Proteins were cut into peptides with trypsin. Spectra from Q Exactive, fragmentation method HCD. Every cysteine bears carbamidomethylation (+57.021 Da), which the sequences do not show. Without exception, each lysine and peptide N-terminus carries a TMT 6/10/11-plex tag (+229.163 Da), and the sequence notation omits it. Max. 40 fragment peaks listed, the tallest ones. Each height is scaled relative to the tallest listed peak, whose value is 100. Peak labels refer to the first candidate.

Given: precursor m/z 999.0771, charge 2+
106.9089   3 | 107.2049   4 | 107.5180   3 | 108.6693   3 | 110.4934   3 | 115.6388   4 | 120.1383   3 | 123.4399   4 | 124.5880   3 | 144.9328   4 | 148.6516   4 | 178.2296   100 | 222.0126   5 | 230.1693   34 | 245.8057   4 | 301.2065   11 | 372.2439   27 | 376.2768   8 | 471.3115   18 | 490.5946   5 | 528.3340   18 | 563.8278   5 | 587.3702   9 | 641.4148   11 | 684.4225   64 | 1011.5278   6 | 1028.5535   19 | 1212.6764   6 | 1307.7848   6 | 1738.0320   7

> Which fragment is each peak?
y(1)+ +K 376.2768
y(3)+ +PN 587.3702
y(4)+ +P 684.4225
b(1)+ +A 301.2065
b(2)+ +A 372.2439
b(3)+ +V 471.3115
b(4)+ +G 528.3340
b(5)+ +L 641.4148
b(9)+ 1028.5535
b(11)+ +IA 1212.6764
b(9)-NH3+ 1011.5278
tag ion 230.1693

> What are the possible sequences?
AAVGLTGNDIATPPNK (very high)

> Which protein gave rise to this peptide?
Microtubule-associated protein 4 (Map4, Q5M7W5), residues 648 to 663.

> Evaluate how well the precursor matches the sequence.
Using the theoretical m/z of 999.0752, one obtains an error of +1.9 ppm.

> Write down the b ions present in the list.
b1, b2, b3, b4, b5, b9 and b11.

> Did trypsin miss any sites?
No site was missed.